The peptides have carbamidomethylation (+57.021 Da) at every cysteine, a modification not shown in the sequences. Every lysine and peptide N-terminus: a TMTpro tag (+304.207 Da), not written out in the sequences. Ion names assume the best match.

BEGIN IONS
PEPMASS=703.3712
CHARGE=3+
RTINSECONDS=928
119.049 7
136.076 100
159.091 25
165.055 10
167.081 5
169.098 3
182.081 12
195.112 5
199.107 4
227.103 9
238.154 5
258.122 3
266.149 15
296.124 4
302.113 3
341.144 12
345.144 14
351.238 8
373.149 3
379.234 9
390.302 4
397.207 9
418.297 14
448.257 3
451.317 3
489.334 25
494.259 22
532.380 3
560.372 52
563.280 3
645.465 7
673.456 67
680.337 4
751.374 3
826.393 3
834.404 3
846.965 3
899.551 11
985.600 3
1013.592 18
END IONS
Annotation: 182.08 -> y1 | 345.14 -> y2 | 418.30 -> b1 | 489.33 -> b2 | 560.37 -> b3 | 673.46 -> b4 | 899.55 -> b6 | 1013.59 -> b7 | 390.30 -> a1 | 532.38 -> a3 | 645.47 -> a4 | 985.60 -> a7 | 169.10 -> int(PA) | 195.11 -> int(PP) | 199.11 -> int(PE-CO) | 227.10 -> int(PE) | 258.12 -> int(WA) | 266.15 -> int(PPA) | 302.11 -> int(DW) | 341.14 -> int(PEN) | 373.15 -> int(DWA) | 379.23 -> int(PPAI) | 397.21 -> int(PAID) | 494.26 -> int(PPAID) | 680.34 -> int(PPAIDW) | 136.08 -> Imm-Y | 159.09 -> Imm-W
Plausible peptides:
* LAALPENPPAIDWAYY | confident
Theoretical neutral mass: 2107.0951 Da; Mass error: -1.6 ppm; Explained intensity: 89%; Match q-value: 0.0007; Protein's organism: Homo sapiens; Neutral mass: 2107.092 Da; Cleavage: one end was not made by the enzyme; Residues whose order the peaks leave open: P5-E6, P8-A14

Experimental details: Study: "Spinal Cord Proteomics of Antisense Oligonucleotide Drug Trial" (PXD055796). Sample organism: Homo sapiens. Digestion was done with trypsin. Instrument used: Orbitrap Astral. Fragmentation used: HCD.